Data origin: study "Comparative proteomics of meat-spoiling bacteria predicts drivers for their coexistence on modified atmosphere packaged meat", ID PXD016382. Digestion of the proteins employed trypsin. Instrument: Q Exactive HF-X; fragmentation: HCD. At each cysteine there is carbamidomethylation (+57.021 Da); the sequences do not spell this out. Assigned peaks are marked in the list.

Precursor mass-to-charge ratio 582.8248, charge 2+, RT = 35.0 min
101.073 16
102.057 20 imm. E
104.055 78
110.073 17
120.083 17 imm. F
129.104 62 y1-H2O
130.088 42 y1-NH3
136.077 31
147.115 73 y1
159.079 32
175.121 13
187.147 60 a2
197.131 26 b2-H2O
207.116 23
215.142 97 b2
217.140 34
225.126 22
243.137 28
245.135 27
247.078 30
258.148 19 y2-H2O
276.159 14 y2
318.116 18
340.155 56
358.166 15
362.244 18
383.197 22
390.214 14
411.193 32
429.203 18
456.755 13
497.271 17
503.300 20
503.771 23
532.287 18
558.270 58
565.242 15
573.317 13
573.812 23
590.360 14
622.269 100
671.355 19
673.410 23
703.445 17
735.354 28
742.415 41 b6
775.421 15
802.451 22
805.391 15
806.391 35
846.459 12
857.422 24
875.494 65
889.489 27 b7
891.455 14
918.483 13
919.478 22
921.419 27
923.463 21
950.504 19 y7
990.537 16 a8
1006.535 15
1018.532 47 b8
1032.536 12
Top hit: TIIREEFEK
Reliability: almost certain, 99%
Mass error: +14.1 ppm | Explained intensity: 31% | Bond coverage: 4 of 8 | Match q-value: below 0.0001 | Order taken from the database: T1-I2, I3-E6